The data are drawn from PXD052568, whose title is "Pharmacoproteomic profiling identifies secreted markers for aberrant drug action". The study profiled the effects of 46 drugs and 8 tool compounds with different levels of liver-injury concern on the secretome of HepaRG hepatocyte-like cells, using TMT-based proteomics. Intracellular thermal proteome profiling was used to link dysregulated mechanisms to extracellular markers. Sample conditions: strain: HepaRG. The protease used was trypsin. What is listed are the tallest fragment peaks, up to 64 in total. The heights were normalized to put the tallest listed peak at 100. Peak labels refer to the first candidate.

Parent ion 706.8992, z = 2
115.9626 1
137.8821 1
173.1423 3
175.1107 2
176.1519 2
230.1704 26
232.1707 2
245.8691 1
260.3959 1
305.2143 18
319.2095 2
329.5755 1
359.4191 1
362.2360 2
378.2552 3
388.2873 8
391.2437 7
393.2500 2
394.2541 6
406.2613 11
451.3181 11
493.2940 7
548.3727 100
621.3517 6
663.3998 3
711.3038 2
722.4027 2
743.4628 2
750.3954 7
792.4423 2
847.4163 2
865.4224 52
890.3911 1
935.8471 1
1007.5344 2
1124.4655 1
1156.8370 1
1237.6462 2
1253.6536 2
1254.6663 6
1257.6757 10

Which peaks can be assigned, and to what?
451.32	y1
548.37	y2
663.40	y3
792.44	y4
1007.53	y6
406.26	b1
493.29	b2
621.35	b3
750.40	b4
865.42	b5
847.42	b5-H2O
722.40	a4
305.21	intact tag

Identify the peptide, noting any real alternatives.
(+304.21)-TSQEDPK(+304.21) (very strong)

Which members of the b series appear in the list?
b1, b2, b3, b4 and b5.

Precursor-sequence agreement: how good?
Expected m/z 706.8975; deviation +2.4 ppm.